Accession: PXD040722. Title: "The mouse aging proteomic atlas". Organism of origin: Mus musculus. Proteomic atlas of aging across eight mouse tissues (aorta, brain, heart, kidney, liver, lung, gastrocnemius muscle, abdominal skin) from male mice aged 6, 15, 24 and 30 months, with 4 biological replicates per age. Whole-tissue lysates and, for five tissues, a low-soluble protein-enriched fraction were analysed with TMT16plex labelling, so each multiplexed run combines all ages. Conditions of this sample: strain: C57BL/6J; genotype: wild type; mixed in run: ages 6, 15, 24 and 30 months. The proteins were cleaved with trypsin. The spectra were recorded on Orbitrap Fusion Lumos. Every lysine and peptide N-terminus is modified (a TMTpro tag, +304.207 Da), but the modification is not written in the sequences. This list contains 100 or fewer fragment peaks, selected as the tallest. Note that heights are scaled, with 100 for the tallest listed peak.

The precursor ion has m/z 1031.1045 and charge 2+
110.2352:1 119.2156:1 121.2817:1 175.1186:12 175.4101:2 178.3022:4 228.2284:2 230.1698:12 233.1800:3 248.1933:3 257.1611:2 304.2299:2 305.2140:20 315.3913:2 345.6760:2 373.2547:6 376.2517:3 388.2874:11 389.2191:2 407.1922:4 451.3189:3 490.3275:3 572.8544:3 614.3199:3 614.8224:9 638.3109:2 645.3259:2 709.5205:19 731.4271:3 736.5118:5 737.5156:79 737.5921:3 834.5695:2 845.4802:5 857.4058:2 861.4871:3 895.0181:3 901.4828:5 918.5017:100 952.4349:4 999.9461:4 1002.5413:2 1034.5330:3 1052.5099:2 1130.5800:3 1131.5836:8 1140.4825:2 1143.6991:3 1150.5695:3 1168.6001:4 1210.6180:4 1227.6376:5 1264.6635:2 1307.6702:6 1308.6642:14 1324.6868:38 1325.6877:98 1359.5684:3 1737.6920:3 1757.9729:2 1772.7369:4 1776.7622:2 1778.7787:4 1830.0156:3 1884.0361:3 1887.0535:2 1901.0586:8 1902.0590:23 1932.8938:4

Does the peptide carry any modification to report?
No, none to report.

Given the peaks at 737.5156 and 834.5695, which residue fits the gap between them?
Subtraction gives 97.0539, which matches the residue mass of proline (P) (97.0528).

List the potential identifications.
KPPPDGPYVEVVR (99%)

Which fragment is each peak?
918.5017 is y8, 737.5156 is b1, 1324.6868 is y12, 305.2140 is intact tag, 709.5205 is a1, 175.1186 is y1, 1307.6702 is y12-NH3, 373.2547 is y3, 1227.6376 is y11, 901.4828 is y8-NH3, 407.1922 is PPPD internal, 1210.6180 is y11-NH3, 1130.5800 is y10, 614.3199 is y11^2, 1143.6991 is b5, 861.4871 is y7, 834.5695 is b2, 257.1611 is y2-NH3

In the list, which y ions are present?
y1, y3, y7, y8, y10, y11 and y12.